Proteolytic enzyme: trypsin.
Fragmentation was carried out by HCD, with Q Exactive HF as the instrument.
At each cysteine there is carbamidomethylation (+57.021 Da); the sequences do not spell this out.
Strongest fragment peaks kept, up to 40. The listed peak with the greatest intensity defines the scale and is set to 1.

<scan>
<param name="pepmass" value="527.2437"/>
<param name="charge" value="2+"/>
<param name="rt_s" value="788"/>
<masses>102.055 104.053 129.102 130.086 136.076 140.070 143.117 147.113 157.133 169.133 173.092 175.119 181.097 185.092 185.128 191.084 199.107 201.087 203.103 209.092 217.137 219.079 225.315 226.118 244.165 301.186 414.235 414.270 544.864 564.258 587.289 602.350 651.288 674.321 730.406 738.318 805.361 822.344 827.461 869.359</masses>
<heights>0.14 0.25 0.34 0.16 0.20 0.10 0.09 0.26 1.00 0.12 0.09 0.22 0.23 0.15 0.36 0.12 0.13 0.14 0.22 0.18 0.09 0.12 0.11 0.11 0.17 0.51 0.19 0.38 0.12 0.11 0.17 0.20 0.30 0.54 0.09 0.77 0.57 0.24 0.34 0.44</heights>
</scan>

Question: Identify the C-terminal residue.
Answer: Arginine, i.e. R.

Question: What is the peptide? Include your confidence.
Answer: ALMSSNM(ox)QR
Probability correct: 99%
Close rivals: none

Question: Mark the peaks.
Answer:
157.133 a2+
738.318 y6+
805.361 y7-CH4SO+
674.321 y6-CH4SO+
869.359 y7+
185.128 b2+
651.288 y5+
104.053 imm. M
175.119 y1+
587.289 y5-CH4SO+
564.258 y4+
Likely interfering peptide: EPPQSTPAVK/2 at m/z 527.28, with y1+ 147.113, y4+ 414.270, y6+ 602.350, y7+ 730.406, y8+ 827.461